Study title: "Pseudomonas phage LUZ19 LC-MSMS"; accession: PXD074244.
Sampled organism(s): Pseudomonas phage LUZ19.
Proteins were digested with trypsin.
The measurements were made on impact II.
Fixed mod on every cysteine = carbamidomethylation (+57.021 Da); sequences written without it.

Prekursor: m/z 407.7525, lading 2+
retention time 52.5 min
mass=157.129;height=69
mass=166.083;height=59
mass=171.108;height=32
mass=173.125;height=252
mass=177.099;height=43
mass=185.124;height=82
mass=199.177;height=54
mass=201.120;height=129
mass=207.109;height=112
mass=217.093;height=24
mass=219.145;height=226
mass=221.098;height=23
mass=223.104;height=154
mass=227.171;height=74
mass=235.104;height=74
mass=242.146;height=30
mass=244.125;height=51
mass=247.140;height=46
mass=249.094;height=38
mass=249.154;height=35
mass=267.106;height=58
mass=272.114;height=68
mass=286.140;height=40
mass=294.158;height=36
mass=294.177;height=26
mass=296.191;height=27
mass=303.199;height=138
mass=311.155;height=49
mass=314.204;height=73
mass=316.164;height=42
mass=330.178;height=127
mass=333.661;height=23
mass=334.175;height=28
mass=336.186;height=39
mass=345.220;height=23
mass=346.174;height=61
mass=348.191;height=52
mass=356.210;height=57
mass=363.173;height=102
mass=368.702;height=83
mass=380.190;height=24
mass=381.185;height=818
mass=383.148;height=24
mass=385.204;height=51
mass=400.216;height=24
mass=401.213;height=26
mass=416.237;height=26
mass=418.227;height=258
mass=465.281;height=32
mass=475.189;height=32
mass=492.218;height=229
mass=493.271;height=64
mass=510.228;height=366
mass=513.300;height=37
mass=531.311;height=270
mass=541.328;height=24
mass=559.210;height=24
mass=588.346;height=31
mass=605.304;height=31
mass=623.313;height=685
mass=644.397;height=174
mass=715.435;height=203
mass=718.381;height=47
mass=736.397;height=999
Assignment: VAILN[+0.9840]GVK
Confidence in the match: highly likely
PTMs: deamidation on N5 | Formula: C37H67N9O11 | Theoretical neutral mass: 813.4960 Da | Precursor error: -6.8 ppm | Share of listed intensity explained: 15% | Cleavages seen: 5 of 7 | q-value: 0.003 | Protein's organism: Pseudomonas phage
Peak labels: 303.20 is y(3)+ +GVK, 418.23 is y(4)+ +N[+0.9840], 531.31 is y(5)+ +L, 644.40 is y(6)+ +I, 715.44 is y(7)+ +A, 400.22 is y(4)-H2O+